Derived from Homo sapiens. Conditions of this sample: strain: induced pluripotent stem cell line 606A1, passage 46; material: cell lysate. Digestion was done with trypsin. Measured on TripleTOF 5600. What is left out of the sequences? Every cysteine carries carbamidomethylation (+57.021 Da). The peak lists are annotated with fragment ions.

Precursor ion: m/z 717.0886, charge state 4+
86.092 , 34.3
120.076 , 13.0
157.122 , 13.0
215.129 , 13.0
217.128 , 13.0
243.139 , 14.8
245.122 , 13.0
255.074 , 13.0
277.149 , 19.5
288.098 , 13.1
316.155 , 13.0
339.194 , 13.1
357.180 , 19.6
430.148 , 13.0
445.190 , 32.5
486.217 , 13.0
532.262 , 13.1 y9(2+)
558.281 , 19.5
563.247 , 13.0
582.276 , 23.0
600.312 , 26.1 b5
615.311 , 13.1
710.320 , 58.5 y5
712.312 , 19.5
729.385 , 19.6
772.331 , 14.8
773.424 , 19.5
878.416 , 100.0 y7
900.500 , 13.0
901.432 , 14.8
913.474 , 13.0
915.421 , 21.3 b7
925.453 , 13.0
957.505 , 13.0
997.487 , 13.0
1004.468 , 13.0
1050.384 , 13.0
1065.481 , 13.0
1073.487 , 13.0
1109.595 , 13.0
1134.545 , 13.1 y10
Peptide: FPQLNEWCPFAELVAGQPAFEVCR (confidence 90%)
Formula: C131H189N33O36S2
Precursor mass error: -5.6 ppm
Bonds covered: 6 of 23
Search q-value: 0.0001
Source protein: Condensin-2 complex subunit H2 (NCAPH2, Q6IBW4)
Residues: 528-551
Measured neutral mass: 2864.325 Da